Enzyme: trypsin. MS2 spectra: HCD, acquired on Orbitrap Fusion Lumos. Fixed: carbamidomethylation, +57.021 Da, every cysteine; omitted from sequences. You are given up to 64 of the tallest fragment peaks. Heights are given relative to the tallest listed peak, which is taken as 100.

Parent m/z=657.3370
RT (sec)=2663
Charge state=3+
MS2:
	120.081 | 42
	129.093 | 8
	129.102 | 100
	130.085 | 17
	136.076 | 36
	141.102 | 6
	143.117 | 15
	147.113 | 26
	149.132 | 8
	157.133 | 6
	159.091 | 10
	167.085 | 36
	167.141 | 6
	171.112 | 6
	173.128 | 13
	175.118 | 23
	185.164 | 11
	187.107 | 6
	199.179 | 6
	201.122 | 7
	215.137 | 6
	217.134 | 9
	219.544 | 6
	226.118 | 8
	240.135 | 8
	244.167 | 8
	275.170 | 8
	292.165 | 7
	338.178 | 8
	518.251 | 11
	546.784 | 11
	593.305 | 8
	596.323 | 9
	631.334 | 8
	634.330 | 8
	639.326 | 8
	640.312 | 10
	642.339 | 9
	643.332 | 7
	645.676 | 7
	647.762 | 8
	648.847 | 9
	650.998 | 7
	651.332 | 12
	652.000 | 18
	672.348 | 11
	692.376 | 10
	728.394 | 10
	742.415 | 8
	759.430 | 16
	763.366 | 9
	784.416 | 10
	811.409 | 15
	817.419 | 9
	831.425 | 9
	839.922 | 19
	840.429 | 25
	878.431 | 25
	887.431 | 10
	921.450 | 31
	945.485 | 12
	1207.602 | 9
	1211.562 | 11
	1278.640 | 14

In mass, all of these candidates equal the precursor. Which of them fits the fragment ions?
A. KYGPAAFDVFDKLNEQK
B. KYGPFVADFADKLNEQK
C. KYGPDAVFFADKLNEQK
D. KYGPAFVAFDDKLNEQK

Select B (KYGPFVADFADKLNEQK). A count of matched b and y ions gives 10 for A, 17 for B, 13 for C and 11 for D.

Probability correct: 99%
Fragment ions:
imm. F 120.081
y1-H2O 129.102
y1-NH3 130.085
imm. Y 136.076
internal-VA-CO 143.117
y1 147.113
internal-VA 171.112
y2 275.170
b2 292.165
b6-NH3++ 338.178
y4 518.251
y9++ 546.784
b5 593.305
y5 631.334
precursor-H2O+++ 651.332
b6 692.376
y6-NH3 742.415
y6 759.430
y14++ 811.409
y15-NH3++ 831.425
y15++ 839.922
y15++ isotope 840.429
b8 878.431
y16++ 921.450
y8 945.485
y10 1207.602
b11 1211.562
y11 1278.640